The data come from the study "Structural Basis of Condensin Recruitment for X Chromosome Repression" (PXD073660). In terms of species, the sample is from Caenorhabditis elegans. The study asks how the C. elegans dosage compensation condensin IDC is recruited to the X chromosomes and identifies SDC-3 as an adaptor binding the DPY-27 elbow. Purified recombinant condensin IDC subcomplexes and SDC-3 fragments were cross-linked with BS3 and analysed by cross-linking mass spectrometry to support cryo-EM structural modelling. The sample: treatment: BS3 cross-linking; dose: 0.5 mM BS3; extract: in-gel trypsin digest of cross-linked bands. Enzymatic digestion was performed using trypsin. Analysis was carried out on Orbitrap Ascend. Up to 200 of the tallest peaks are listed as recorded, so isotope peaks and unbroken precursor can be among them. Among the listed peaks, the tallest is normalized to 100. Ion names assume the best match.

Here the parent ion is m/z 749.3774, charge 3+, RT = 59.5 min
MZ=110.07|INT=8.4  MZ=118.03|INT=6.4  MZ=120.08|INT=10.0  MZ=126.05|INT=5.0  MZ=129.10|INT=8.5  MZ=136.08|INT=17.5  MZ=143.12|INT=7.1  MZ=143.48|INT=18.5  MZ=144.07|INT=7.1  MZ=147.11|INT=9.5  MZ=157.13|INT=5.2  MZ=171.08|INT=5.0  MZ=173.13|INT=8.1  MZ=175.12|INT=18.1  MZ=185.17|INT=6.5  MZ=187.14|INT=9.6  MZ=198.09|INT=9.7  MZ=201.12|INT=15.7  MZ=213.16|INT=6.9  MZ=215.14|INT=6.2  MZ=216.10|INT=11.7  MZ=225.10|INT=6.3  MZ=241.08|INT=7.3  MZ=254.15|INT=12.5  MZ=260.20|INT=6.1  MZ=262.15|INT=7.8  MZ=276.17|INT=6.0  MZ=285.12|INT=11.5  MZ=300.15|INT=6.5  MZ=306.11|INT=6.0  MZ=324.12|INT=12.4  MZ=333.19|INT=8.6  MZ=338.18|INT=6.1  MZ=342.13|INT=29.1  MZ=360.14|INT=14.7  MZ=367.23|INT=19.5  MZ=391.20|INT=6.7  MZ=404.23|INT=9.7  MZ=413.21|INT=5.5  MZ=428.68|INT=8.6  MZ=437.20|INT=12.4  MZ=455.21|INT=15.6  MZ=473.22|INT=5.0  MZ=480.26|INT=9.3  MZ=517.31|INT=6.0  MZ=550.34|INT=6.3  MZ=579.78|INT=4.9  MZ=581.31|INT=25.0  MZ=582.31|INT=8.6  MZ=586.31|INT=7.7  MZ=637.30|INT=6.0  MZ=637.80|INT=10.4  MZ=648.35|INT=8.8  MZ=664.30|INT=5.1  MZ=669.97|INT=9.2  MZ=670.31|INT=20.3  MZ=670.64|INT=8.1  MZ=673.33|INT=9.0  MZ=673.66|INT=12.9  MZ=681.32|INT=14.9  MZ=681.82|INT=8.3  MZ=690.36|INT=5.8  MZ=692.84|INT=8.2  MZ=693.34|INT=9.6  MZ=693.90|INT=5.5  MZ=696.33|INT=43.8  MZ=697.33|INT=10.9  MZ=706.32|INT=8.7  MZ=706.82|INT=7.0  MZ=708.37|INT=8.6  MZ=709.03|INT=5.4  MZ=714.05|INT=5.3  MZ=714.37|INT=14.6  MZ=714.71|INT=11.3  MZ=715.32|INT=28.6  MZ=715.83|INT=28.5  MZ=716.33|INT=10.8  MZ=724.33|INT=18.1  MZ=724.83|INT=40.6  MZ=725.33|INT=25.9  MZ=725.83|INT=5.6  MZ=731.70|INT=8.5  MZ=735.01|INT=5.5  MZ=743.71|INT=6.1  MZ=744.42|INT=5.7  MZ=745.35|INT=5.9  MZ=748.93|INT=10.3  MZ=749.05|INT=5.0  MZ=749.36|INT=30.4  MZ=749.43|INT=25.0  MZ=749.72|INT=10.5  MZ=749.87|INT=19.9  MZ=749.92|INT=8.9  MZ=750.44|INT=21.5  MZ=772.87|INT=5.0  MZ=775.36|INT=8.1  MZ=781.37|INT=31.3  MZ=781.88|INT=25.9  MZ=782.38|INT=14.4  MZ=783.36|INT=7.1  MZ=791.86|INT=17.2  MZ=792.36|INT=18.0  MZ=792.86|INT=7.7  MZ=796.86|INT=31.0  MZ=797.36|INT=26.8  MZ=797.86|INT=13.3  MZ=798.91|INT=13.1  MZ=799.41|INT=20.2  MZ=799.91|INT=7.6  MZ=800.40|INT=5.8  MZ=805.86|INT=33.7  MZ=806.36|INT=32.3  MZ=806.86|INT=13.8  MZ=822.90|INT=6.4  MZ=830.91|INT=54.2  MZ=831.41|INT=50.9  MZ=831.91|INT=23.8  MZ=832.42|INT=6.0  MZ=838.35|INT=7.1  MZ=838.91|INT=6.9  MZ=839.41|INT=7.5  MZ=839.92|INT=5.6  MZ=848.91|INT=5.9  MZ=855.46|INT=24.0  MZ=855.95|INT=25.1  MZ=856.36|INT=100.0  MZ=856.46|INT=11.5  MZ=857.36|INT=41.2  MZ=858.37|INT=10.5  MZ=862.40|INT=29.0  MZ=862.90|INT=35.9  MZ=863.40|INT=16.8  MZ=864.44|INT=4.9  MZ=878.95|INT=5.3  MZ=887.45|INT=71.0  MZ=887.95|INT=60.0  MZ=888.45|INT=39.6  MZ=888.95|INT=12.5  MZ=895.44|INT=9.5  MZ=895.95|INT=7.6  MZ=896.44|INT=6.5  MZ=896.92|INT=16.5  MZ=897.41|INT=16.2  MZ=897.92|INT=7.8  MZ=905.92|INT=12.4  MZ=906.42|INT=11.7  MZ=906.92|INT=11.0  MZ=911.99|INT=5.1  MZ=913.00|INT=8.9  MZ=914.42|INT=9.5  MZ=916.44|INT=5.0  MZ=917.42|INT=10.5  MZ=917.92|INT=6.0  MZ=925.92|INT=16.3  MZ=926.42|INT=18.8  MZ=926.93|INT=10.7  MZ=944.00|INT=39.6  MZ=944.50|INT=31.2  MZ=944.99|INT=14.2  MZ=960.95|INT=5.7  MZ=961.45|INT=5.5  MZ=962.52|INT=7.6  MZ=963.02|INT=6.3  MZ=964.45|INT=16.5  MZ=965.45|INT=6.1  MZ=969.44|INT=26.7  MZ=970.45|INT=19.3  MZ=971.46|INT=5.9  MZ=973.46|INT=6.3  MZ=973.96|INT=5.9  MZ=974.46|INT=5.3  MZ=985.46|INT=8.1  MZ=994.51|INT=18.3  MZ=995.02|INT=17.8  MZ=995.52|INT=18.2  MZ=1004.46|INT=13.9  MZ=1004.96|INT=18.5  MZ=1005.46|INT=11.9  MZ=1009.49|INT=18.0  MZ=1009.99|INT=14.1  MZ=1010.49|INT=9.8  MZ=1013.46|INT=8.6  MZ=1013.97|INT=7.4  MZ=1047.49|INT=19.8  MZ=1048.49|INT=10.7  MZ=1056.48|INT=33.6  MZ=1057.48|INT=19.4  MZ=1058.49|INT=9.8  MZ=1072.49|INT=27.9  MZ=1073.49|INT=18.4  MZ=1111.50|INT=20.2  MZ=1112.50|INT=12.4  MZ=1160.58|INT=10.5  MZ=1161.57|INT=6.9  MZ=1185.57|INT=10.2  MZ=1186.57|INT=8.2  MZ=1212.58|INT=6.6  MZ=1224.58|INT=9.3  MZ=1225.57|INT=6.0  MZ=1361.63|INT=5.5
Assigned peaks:
* 175.12 = y1 +R
* 276.17 = y2 +T
* 404.23 = y3 +Q
* 517.31 = y4 +I
* 648.35 = y5 +M
* 964.45 = y8 +SND
* 1111.50 = y9 +M(+15.99)
* 1224.58 = y10 +L
* 1361.63 = y11 +H
* 681.32 = y11++
* 724.83 = y12++ +S
* 781.37 = y13++ +L
* 830.91 = y14++ +V
* 887.45 = y15++ +L
* 944.00 = y16++ +I
* 994.51 = y17++ +T
* 360.14 = b3 +(+42.01)-EST
* 473.22 = b4 +I
* 586.31 = b5 +L
* 1047.49 = y9-CH4SO
* 1160.58 = y10-CH4SO
* 692.84 = y12-CH4SO++
* 772.87 = y13-NH3++
* 798.91 = y14-CH4SO++
* 855.46 = y15-CH4SO++
* 878.95 = y15-NH3++
* 911.99 = y16-CH4SO++
* 962.52 = y17-CH4SO++
* 241.08 = b2-H2O
* 342.13 = b3-H2O
* 455.21 = b4-H2O
* 144.07 = a1
* 743.71 = parent-NH3+++
* 338.18 = internal-LSH
* 110.07 = immonium H
* 681.82 = y11++ M+1
* 693.34 = y12-CH4SO++ M+1
* 725.33 = y12++ M+1
* 725.83 = y12++ M+2
* 781.88 = y13++ M+1
* 782.38 = y13++ M+2
* 799.41 = y14-CH4SO++ M+1
* 799.91 = y14-CH4SO++ M+2
* 831.41 = y14++ M+1
* 831.91 = y14++ M+2
* 832.42 = y14++ M+3
* 855.95 = y15-CH4SO++ M+1
* 856.46 = y15-CH4SO++ M+2
* 887.95 = y15++ M+1
* 888.45 = y15++ M+2
* 888.95 = y15++ M+3
* 944.50 = y16++ M+1
* 963.02 = y17-CH4SO++ M+1
* 965.45 = y8 M+1
* 995.02 = y17++ M+1
* 995.52 = y17++ M+2
* 1048.49 = y9-CH4SO M+1
* 1112.50 = y9 M+1
* 1161.57 = y10-CH4SO M+1
* 1225.57 = y10 M+1
Best hit: (+42.01)-ESTILVLSHLM(+15.99)SNDMIQTR
Assignment confidence: highly likely
Lower-ranked matches: nothing close
Precursor error: +0.9 ppm
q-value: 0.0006
Residues the ladder does not order: E1-S2, S12-D14